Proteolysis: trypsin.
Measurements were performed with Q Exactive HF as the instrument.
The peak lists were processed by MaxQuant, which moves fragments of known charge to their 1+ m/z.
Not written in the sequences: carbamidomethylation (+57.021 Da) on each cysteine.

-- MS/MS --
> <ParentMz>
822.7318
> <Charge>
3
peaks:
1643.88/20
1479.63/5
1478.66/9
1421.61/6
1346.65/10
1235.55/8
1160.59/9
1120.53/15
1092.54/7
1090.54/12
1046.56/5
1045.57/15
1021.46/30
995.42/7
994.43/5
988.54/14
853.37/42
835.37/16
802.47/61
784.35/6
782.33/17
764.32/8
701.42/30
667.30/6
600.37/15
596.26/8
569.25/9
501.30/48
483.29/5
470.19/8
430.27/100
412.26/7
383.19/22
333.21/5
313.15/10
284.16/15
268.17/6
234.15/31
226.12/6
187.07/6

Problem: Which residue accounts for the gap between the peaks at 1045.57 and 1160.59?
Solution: The two peaks differ by 115.02; this matches aspartate (D), residue mass 115.03.

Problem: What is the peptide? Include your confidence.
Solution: GPASPDAADAPAVDADGWTTVAPVSK 0.99

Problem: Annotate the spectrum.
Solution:
ion	m/z
DA internal	187.07
b3	226.12
y2	234.15
PAV internal	268.17
PVS internal	284.16
b4	313.15
y3	333.21
PAVD internal	383.19
y4-H2O	412.26
y4	430.27
PDAAD internal	470.19
y5-H2O	483.29
y5	501.30
PAVDAD internal	569.25
b7	596.26
y6	600.37
b8	667.30
y7	701.42
b9-H2O	764.32
b9	782.33
y8	802.47
b10-H2O	835.37
b10	853.37
y9	988.54
b12	1021.46
y10	1045.57
a13	1092.54
b13	1120.53
y11	1160.59
b14	1235.55
y13	1346.65
b16	1421.61
b17	1478.66

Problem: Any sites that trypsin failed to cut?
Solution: No, none.

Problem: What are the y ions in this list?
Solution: y2, y3, y4, y5, y6, y7, y8, y9, y10, y11 and y13.